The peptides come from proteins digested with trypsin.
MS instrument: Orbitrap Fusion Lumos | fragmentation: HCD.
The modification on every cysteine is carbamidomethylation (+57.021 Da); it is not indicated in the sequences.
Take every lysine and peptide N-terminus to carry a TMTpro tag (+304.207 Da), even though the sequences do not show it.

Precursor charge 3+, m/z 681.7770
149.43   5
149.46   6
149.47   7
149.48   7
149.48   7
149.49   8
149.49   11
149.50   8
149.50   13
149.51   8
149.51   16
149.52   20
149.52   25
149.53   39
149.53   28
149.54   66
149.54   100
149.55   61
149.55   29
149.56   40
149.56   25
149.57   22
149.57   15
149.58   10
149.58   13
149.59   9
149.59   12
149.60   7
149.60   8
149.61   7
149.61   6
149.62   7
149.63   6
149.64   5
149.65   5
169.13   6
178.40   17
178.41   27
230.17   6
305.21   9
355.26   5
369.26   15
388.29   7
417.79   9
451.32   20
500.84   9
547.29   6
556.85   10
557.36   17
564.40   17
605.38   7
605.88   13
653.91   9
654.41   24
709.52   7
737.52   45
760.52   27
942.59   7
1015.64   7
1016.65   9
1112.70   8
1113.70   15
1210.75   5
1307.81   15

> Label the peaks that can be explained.
y1 +K 451.32
y2 +I 564.40
y4 +PV 760.52
y7 +PSA 1015.64
y8 +P 1112.70
y8++ 556.85
y9++ +P 605.38
y10++ +P 653.91
b1 +K 737.52
b1++ 369.26
b2++ +P 417.79
a1 709.52
cleaved tag 305.21

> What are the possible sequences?
KPPPPSAPVIK
Estimated confidence: high, 99%